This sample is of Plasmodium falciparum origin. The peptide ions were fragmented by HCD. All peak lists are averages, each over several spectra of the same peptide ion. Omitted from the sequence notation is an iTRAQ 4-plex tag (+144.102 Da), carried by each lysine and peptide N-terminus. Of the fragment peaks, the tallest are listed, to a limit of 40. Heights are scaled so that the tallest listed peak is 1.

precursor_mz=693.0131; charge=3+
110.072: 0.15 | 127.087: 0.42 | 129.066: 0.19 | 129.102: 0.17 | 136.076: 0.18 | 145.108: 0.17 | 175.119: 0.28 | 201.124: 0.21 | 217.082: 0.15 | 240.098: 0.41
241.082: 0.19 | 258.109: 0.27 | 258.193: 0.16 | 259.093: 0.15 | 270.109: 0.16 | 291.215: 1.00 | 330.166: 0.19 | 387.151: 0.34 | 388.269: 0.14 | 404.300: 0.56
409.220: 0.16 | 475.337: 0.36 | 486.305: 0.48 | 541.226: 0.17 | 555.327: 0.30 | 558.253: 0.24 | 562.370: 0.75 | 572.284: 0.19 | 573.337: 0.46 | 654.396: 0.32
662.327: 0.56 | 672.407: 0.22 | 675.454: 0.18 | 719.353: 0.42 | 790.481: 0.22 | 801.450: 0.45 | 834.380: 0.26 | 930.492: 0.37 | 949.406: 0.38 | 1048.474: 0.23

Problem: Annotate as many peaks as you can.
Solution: imm(Y) = 136.076, tag ion = 145.108, y(1) = 175.119, b(1) = 258.193, y(3) = 409.220, b(3) = 486.305, b(4)-H2O = 555.327, y(4) = 572.284, b(4) = 573.337, b(5)-H2O = 654.396, b(5) = 672.407, y(5) = 719.353, b(6) = 801.450, y(6) = 834.380, b(7) = 930.492, y(7) = 949.406, y(8) = 1048.474

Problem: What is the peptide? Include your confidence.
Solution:
1) LIDSVEEVVDDFYSFR: 99%

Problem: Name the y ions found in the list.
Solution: y1, y3, y4, y5, y6, y7 and y8.